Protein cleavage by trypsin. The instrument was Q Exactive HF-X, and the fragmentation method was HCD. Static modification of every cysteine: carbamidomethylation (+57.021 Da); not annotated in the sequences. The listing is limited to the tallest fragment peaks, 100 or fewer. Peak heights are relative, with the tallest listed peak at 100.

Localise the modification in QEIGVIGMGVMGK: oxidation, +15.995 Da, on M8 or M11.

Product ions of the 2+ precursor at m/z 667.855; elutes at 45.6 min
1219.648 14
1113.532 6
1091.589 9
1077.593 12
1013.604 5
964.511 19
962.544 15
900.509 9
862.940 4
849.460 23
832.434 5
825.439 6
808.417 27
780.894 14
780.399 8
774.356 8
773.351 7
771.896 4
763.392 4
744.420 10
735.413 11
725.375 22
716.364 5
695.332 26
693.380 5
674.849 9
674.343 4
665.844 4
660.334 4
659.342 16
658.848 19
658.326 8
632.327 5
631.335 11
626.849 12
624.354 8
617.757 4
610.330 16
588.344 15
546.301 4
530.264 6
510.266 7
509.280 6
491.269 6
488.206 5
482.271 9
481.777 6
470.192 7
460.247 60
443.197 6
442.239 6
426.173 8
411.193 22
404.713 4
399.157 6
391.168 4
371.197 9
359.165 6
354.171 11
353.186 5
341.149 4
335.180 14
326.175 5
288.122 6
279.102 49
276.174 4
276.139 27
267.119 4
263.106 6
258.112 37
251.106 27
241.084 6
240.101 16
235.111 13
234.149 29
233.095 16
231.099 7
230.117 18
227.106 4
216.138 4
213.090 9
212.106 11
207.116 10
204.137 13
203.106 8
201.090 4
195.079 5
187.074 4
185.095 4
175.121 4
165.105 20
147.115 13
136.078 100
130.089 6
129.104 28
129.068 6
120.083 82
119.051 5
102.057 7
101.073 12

The modification is on M8: QEIGVIGM[Oxidation]GVMGK. The site that agrees with y3 at 335.180 and y5 at 491.269 is M8 and not M11.

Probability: 99%
Explained peaks: 101.07 a1 | 102.06 imm. E | 129.10 y1-H2O | 130.09 y1-NH3 | 147.12 y1 | 204.14 y2 | 230.12 a2 | 240.10 b2-H2O | 241.08 b2-NH3 | 258.11 b2 | 335.18 y3 | 353.19 b3-H2O | 354.17 b3-NH3 | 371.20 b3 | 404.71 y8++ | 411.19 b4-NH3 | 491.27 y5 | 509.28 b5-H2O | 510.27 b5-NH3 | 631.34 y7-CH4SO | 658.85 precursor-H2O++ | 659.34 precursor-NH3++ | 695.33 y7 | 744.42 y8-CH4SO | 808.42 y8 | 900.51 y10-CH4SO | 964.51 y10 | 1077.59 y11
Probable co-eluting peptide: YDFQTEGAEINFKPESK [z=3] - 234.15 y2 | 279.10 b2 | 426.17 b3 | 460.25 y4 | 588.34 y5 | 735.41 y6 | 849.46 y7 | 962.54 y8 | 1091.59 y9 | 1219.65 y11